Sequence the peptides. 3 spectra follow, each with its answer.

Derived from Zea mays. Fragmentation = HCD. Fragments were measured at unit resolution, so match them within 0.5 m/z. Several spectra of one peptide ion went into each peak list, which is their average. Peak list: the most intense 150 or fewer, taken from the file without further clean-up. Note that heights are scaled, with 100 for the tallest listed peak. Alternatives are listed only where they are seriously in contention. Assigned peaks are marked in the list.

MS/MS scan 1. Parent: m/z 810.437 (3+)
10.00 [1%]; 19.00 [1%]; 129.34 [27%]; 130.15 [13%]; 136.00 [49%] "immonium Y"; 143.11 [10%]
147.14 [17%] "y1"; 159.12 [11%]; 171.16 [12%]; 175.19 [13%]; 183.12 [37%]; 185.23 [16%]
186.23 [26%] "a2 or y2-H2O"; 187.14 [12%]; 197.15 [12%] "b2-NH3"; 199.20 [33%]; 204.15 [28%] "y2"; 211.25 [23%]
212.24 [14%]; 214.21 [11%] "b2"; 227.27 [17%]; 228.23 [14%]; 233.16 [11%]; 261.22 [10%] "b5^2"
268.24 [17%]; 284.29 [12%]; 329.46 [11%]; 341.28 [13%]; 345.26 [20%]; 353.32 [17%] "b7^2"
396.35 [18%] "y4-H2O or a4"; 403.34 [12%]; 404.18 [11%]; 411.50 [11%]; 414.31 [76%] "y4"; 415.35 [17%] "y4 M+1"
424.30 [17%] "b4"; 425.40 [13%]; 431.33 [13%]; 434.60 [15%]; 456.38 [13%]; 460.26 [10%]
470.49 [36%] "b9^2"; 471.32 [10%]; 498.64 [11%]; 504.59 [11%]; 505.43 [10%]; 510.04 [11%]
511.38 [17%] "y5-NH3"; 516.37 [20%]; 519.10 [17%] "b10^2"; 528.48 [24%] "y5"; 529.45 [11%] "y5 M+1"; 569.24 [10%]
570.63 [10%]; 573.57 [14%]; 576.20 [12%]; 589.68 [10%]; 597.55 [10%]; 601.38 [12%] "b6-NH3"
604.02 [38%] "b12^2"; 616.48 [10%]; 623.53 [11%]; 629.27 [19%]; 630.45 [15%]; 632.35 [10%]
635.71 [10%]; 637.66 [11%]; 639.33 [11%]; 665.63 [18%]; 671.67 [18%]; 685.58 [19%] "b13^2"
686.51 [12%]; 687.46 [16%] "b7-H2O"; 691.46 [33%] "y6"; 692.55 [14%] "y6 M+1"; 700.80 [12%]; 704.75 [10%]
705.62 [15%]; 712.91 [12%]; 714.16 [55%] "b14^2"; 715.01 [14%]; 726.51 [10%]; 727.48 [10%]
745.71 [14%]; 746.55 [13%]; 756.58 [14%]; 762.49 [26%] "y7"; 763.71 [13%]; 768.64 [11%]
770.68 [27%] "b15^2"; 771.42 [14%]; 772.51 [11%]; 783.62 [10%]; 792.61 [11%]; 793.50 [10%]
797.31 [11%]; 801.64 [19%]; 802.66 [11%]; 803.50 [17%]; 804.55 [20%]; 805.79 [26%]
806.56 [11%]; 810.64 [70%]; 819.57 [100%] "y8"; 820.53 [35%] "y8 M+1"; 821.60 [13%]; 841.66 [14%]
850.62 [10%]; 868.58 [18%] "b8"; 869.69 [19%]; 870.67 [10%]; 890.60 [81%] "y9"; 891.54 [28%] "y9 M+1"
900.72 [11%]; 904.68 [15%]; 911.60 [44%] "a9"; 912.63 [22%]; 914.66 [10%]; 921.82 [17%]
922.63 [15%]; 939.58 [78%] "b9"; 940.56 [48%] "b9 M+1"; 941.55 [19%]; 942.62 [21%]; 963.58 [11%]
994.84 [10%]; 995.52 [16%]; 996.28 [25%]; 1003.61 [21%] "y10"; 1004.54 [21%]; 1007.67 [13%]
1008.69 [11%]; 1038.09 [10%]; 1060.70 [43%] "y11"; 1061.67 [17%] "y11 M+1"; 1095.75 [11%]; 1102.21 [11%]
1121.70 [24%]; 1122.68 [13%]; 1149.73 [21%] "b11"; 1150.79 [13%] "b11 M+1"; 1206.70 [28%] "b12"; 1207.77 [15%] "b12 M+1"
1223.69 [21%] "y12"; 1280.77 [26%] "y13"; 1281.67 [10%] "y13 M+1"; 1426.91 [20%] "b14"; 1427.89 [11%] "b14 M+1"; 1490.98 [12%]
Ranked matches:
1. GRPLPPSYAPLGYGLAGAYNPLGK: 0.99

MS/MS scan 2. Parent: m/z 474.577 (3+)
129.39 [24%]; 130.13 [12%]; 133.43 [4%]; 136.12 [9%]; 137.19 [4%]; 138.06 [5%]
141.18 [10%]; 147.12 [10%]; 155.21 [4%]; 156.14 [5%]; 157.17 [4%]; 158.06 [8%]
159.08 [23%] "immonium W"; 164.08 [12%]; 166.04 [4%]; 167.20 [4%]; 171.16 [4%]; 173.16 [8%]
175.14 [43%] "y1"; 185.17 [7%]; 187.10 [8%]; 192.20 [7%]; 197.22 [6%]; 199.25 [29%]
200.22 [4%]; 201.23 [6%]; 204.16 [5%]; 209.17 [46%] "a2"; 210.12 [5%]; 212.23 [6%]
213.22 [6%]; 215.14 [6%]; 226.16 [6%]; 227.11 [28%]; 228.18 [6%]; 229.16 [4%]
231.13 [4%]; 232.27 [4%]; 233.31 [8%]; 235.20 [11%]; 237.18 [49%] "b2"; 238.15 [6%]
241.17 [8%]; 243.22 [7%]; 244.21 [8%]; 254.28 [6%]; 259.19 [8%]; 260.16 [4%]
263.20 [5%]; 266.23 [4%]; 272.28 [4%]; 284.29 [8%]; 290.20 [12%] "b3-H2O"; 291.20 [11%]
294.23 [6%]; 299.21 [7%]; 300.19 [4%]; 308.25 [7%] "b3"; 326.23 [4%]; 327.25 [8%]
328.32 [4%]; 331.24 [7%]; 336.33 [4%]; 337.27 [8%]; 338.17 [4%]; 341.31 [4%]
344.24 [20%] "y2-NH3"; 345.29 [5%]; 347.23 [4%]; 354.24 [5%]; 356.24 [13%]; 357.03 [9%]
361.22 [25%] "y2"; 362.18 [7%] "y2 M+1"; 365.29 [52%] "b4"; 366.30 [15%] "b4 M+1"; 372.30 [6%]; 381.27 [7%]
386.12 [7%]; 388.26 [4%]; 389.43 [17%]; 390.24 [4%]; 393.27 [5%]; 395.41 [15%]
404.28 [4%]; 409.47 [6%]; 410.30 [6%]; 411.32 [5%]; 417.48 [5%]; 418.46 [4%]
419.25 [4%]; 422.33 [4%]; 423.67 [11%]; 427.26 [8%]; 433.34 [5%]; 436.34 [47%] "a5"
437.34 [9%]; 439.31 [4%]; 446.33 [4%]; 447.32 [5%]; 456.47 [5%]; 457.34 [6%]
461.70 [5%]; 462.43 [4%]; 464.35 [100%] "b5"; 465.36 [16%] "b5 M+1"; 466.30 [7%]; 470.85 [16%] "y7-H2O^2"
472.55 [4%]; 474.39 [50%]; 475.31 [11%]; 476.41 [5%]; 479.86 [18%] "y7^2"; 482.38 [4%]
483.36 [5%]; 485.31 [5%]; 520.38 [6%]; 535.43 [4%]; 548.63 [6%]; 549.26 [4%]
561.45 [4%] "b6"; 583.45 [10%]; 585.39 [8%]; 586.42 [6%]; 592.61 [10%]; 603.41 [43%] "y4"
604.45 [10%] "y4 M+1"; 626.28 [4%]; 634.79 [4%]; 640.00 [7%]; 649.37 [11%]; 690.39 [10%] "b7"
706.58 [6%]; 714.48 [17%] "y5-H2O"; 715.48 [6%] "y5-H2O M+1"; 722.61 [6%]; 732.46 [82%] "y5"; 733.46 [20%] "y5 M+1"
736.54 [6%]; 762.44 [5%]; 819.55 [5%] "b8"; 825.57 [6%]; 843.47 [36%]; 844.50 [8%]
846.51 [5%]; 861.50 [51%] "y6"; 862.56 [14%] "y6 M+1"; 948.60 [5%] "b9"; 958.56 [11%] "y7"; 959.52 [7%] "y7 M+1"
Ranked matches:
1. HVAGVPEEELWR: 0.99

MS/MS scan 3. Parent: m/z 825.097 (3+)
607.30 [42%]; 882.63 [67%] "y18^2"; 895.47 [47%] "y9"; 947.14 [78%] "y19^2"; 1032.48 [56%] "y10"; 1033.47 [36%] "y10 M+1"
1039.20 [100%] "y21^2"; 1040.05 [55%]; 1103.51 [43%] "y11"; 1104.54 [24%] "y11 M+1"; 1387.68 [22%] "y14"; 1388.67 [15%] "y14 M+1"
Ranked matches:
1. GLLLLAEMSSAGNLAHGDYTAAAVK: 0.90